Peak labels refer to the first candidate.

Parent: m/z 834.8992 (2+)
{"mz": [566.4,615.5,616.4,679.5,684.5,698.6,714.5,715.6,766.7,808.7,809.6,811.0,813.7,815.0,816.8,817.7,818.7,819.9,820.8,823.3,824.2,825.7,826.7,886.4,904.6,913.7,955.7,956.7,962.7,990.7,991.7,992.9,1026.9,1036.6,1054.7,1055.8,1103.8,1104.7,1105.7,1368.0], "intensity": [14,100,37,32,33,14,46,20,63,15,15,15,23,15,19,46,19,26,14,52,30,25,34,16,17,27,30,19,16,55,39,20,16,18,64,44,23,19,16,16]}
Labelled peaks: 615.5 [y5], 714.5 [y6 +V], 990.7 [y8 +FE], 1103.8 [y9 +I], 698.6 [y11(2+) +EY], 566.4 [b5], 679.5 [b6 +I], 955.7 [b8 +FE], 1054.7 [b9 +V], 1036.6 [b9-H2O], 616.4 [y5 iso1], 715.6 [y6 iso1], 956.7 [b8 iso1], 991.7 [y8 iso1], 1055.8 [b9 iso1], 1104.7 [y9 iso1]
Leading candidate: DSAEYIFEVPQGWK
Conf.: probable
Chemical formula: C78H109N17O24 | Monoisotopic mass: 1667.7831 Da | Mass error: +0.4 ppm | Bond coverage: 5 of 13 | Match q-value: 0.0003 | From protein: PsbP C-terminal domain-containing protein (SELMODRAFT_48330, D8QZZ8) | Location: 37-50 | Organism: Selaginella moellendorffii | Measured neutral mass: 1667.784 Da | Order not fixed by the main ion series: D1-A3, E4-Y5, F7-E8, P10-K14

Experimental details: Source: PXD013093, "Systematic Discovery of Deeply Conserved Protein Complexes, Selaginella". Origin (species): Selaginella moellendorffii. Experimental condition: run type: fraction series; material: green tissue; extract: native protein extract, size exclusion chromatography; fraction: SEC fraction 06. Proteins were proteolysed with trypsin. Note that the instrument was Orbitrap Fusion Lumos. Expect fragment mass errors of up to 0.5 m/z.